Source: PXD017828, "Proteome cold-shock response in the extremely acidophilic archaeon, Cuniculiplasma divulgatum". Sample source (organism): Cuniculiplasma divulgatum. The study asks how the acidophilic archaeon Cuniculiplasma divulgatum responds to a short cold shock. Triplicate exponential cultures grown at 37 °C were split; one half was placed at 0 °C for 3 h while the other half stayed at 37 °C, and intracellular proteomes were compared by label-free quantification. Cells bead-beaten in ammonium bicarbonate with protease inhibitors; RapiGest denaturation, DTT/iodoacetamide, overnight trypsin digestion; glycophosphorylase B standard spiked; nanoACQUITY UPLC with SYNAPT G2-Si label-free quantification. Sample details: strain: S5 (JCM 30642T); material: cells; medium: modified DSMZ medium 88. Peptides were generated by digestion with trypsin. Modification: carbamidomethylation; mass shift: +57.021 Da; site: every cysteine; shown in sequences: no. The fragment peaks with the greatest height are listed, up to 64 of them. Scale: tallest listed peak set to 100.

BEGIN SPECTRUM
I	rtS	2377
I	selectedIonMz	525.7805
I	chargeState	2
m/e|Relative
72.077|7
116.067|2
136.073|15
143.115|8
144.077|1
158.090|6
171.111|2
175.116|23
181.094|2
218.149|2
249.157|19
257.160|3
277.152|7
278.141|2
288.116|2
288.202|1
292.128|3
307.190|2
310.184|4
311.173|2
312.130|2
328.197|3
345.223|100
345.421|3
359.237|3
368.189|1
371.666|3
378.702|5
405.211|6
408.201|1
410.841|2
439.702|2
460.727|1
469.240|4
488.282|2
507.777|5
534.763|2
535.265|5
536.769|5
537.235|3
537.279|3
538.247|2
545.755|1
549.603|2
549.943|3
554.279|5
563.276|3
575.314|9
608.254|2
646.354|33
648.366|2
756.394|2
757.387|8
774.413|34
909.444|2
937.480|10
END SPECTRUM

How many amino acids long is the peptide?
9 residues.

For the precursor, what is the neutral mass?
By the relation M = (m/z − 1.00728) × 2, M is 1049.546 Da.

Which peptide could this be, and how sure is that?
* IYQASEAIR - 0.99

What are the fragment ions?
y1 175.12
y2 288.20
y3 359.24
y4 488.28
y5 575.31
y6 646.35
y7 774.41
y8 937.48
y8^2 469.24
b2 277.15
b3 405.21
b5 563.28
y1-NH3 158.09
y7-H2O 756.39
y7-NH3 757.39
y7-H2O^2 378.70
y8-NH3^2 460.73
a2 249.16
int. ASE 288.12
int. YQ 292.13

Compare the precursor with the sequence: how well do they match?
Computed m/z 525.7826, giving -3.9 ppm error.

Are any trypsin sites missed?
It has none.

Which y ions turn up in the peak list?
y1, y2, y3, y4, y5, y6, y7 and y8.